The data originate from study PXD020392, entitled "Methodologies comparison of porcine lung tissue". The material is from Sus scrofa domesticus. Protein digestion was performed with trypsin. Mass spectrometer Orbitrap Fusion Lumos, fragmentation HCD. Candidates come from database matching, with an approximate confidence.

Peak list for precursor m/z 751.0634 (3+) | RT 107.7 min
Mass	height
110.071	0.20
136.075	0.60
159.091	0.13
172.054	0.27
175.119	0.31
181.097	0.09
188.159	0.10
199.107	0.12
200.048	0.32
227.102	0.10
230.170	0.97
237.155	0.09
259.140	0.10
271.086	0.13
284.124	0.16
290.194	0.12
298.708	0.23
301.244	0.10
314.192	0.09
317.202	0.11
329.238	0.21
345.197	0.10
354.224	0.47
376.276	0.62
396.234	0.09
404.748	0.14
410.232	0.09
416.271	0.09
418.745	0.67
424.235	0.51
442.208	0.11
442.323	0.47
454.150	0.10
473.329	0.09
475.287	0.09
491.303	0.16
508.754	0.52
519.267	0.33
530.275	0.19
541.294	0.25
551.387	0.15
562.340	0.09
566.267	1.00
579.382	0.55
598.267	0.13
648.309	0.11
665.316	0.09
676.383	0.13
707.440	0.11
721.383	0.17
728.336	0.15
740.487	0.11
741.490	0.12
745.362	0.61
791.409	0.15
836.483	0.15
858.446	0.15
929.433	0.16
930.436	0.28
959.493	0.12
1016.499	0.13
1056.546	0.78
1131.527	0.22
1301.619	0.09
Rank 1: [+229.1629]-VLHQELQGYYDNADK[+229.1629] (confidence 0.99)
Mods: a TMT 6/10/11-plex tag on the N-terminus and a TMT 6/10/11-plex tag on K15 | Monoisotopic mass: 2250.1686 Da | Bond coverage: 11 of 14
Fragment annotation: 230.170 is whole tag | 418.745 is b5^2 | 376.276 is y1 | 136.075 is imm. Y | 579.382 is b3 | 442.323 is b2 | 354.224 is b4^2 | 329.238 is b1 | 110.071 is imm. H | 491.303 is y2 | 836.483 is b5 | 791.409 is y5 | 551.387 is a3 | 676.383 is y4 | 290.194 is b3^2 | 707.440 is b4 | 301.244 is a1 | 475.287 is b6^2 | 562.340 is y3 | 410.232 is b5-NH3^2
Probably co-isolated: [+229.1629]-DRGPM[+15.9949]YDDPTLPEGWTR, 3+, precursor 751.03. Ions: 175.119 is y1 | 519.267 is y4 | 648.309 is y5 | 745.362 is y6 | 858.446 is y7 | 959.493 is y8 | 1056.546 is y9